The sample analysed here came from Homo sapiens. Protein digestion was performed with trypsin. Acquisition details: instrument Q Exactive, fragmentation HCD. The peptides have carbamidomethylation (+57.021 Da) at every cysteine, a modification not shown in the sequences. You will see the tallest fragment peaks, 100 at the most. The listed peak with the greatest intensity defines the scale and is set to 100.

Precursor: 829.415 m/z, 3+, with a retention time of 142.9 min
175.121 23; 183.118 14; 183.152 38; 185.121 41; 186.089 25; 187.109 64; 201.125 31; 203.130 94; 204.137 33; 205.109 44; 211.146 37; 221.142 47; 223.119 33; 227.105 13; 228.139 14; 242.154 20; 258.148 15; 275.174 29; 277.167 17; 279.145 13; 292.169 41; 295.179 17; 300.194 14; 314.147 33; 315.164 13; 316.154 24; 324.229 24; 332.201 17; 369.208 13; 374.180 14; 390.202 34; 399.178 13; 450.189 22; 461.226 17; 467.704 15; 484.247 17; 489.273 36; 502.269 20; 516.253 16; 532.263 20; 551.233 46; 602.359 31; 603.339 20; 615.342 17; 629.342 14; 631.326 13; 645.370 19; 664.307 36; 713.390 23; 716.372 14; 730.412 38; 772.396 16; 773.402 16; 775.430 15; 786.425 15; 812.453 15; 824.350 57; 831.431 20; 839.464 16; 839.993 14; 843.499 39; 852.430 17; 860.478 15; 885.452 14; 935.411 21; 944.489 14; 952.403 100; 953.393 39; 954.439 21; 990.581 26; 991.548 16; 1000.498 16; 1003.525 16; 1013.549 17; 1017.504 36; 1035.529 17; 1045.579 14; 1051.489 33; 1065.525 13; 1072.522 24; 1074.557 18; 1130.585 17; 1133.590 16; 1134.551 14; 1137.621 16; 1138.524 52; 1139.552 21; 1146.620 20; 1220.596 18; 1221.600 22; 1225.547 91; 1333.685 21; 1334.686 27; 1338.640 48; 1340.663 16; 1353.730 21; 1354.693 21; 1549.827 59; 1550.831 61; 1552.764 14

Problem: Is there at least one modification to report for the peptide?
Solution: Modifications to report: none.

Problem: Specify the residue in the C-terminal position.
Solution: That is arginine (R).

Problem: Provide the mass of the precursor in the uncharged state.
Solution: Neutral mass = 3 × (m/z − 1.00728) = 2485.223 Da.

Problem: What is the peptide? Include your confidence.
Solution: SVISDIFDGTIISSVQCLTCDR
Probability correct: 99%

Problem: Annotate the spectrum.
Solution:
y1 175.121
b2 187.109
b3 300.194
int ISD 316.154
y3 450.189
y7-H2O^2+ 467.704
b5-H2O 484.247
y4 551.233
b6 615.342
y5 664.307
y6 824.350
y7 952.403
b10-H2O 1017.504
b10 1035.529
y8 1051.489
b11-H2O 1130.585
y9 1138.524
y10 1225.547
y11 1338.640
y13 1552.764

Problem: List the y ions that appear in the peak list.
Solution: y1, y3, y4, y5, y6, y7, y8, y9, y10, y11 and y13.

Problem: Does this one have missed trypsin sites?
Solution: There are none.

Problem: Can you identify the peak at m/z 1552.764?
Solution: m/z 1552.764 is identified as y13, representing the last 13 residues (TIISSVQCLTCDR), charge 1+.

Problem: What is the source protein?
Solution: Ubiquitin carboxyl-terminal hydrolase 33 (USP33, Q8TEY7), residues 473 to 494.